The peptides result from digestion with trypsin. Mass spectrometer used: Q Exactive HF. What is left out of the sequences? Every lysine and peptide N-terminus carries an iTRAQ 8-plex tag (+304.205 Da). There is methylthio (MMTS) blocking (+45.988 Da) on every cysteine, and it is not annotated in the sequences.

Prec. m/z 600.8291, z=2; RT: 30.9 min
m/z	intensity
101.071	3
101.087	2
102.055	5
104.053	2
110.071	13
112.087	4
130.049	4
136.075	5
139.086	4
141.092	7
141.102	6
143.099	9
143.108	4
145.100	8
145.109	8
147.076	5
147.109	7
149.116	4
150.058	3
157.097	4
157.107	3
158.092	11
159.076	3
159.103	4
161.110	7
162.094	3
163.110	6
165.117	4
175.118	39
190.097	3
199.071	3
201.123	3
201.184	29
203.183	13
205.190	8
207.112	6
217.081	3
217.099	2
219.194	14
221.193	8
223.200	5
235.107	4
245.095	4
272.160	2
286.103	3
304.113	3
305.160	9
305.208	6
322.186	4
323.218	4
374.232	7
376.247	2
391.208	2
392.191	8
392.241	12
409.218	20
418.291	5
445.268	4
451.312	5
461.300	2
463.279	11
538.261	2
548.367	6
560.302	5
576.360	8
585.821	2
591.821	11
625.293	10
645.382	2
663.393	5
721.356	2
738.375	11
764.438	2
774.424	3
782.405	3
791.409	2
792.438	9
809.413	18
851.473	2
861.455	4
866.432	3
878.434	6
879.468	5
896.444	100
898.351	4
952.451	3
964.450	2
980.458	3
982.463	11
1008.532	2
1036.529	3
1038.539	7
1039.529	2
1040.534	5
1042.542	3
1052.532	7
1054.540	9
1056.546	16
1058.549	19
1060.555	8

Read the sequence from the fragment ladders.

The uncharged mass of the precursor at m/z 600.8291 (2+) is 1199.644 Da.

y series | from C-terminus | start H2O + H+ (19.018):
y1 175.118: +156.100 = R
y2 322.186: +147.068 = F
y3 409.218: +87.032 = S
y4 538.261: +129.043 = E
y5 625.293: +87.032 = S
y6 738.375: +113.082 = L/I
y7 809.413: +71.038 = A
Step from the final y ion to the whole peptide (MH+): 391.24 = S with the terminal +304.21

We read the b series from the N-terminus, starting from a proton (1.007):
b1 392.241: +391.234 = S with the terminal +304.21
b2 463.279: +71.038 = A
b3 576.360: +113.081 = L/I
b4 663.393: +87.033 = S
b5 792.438: +129.045 = E
b6 879.468: +87.030 = S
From: last b ion; to: whole peptide (MH+ - H2O); difference: 303.17 = possibly F + R (order not shown)

The matching peptide is SALSESFR; 1199.645 Da is its calculated mass. Telling L from I takes more than these masses.

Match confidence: 99%
Peaks accounted for: 175.12 -> y1; 322.19 -> y2; 409.22 -> y3; 538.26 -> y4; 625.29 -> y5; 738.38 -> y6; 809.41 -> y7; 392.24 -> b1; 463.28 -> b2; 576.36 -> b3; 663.39 -> b4; 792.44 -> b5; 879.47 -> b6; 157.11 -> y1-H2O; 158.09 -> y1-NH3; 305.16 -> y2-NH3; 391.21 -> y3-H2O; 392.19 -> y3-NH3; 721.36 -> y6-NH3; 791.41 -> y7-H2O; 445.27 -> b2-H2O; 645.38 -> b4-H2O; 774.42 -> b5-H2O; 861.46 -> b6-H2O; 1008.53 -> b7-H2O; 548.37 -> a3; 764.44 -> a5; 851.47 -> a6; 591.82 -> parent-H2O^2; 272.16 -> internal ALS; 286.10 -> internal SES-H2O; 304.11 -> internal SES; 102.06 -> Imm-E; 112.09 -> Imm-R-NH3